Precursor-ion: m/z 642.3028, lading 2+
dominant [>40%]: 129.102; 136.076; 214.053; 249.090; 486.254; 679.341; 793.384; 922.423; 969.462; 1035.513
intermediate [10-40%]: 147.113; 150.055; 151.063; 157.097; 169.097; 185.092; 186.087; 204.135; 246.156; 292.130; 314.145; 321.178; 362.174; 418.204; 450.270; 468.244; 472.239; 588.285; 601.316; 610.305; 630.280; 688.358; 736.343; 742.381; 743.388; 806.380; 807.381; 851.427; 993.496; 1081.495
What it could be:
- TM[Oxidation]IENPNFSSK - 99%
Elemental formula: C54H86N14O20S
Intensity explained: 41%
Precursor neutral mass: 1282.591 Da
Ions assigned: 129.102 y1-H2O, 147.113 y1, 185.092 b2-CH4SO, 249.090 b2, 321.178 y3, 362.174 b3, 468.244 y4, 610.305 p-CH4SO++, 679.341 y6, 793.384 y7, 922.423 y8, 1035.513 y9

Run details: enzyme=trypsin. Fragmented using HCD.